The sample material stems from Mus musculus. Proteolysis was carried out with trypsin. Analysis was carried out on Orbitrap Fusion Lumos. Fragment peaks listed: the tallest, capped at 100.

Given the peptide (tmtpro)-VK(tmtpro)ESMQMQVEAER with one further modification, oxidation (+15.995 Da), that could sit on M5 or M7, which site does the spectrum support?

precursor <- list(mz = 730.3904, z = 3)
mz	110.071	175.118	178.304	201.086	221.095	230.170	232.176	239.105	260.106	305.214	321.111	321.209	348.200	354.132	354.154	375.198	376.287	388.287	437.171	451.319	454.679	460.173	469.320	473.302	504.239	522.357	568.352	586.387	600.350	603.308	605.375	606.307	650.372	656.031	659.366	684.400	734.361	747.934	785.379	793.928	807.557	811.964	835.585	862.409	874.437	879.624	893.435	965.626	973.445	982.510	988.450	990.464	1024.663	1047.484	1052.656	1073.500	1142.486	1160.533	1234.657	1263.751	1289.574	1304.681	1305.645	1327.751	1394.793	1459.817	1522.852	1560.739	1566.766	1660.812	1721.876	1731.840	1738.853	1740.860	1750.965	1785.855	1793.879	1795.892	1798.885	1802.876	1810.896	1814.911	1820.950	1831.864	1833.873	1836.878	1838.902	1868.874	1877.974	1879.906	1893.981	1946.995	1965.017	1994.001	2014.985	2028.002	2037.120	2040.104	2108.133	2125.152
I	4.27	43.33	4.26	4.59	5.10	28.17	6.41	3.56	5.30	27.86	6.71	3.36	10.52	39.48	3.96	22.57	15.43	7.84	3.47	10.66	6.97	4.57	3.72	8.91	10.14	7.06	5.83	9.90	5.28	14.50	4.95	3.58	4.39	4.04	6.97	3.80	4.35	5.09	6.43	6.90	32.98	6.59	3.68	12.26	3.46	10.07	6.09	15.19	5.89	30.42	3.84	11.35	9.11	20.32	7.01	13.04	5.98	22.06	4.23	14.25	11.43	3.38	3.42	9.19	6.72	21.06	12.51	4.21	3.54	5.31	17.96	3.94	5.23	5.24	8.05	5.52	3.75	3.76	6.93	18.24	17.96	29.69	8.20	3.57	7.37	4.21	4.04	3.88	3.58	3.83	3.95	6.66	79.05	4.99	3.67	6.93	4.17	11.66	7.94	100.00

Supporting ion data: y7+ at 862.409, y8+ at 990.464 and b6+ at 1327.751. Fit: M5, not M7. M5 carries the modification: (tmtpro)-VK(tmtpro)ESM(ox)QMQVEAER.

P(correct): 99%
Peak annotations:
y1+	175.118
y3+	375.198
y4+	504.239
y5+	603.308
y7+	862.409
y8+	990.464
y12++	893.435
b3+	965.626
b4+	1052.656
b5++	600.350
b6+	1327.751
b8++	793.928
y8-NH3+	973.445
y9-CH4SO+	1073.500
y10-CH4SO+	1160.533
y11-CH4SO+	1289.574
y12-CH4SO+	1721.876
b6-CH4SO+	1263.751
b7-CH4SO+	1394.793
b8-CH4SO+	1522.852
b10-CH4SO+	1750.965
a1+	376.287
a4+	1024.663
cleaved tag	305.214